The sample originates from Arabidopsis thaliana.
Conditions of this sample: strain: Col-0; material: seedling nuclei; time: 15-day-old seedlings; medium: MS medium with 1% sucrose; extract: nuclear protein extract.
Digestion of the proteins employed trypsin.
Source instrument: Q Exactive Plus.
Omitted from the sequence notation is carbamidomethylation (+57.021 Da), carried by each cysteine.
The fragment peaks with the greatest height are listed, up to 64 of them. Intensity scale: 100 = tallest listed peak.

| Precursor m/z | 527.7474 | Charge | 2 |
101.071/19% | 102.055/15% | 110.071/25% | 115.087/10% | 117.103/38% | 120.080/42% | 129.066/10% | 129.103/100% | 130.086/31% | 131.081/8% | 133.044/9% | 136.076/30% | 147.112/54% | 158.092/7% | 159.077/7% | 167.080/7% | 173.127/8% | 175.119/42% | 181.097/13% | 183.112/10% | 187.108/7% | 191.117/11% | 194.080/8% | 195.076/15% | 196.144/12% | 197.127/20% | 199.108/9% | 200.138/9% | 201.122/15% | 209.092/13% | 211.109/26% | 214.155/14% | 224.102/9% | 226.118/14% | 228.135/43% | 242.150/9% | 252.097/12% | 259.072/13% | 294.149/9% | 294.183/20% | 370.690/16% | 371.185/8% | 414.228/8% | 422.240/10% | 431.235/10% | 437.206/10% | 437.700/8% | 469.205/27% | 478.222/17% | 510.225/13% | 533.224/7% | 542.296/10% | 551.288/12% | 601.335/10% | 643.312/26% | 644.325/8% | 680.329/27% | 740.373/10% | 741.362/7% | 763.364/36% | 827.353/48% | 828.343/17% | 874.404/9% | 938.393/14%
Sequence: VQM[Oxidation]EEQFK, probability 99%
Elemental formula: C45H71N11O16S | Calculated mass: 1053.4801 Da | Precursor error: +0.1 ppm | Explained intensity: 48% | Bond coverage: 7 of 7 | Observed mass: 1053.480 Da | Stretches of unproven order: none
Annotated peaks: 147.112 y1, 294.183 y2, 422.240 y3, 551.288 y4, 680.329 y5, 827.353 y6, 478.222 y7^2, 228.135 b2, 129.103 y1-H2O, 130.086 y1-NH3, 763.364 y6-CH4SO, 938.393 y7-NH3, 469.205 y7-H2O^2, 211.109 b2-NH3, 200.138 a2, 101.071 Imm-Q, 102.055 Imm-E, 120.080 Imm-F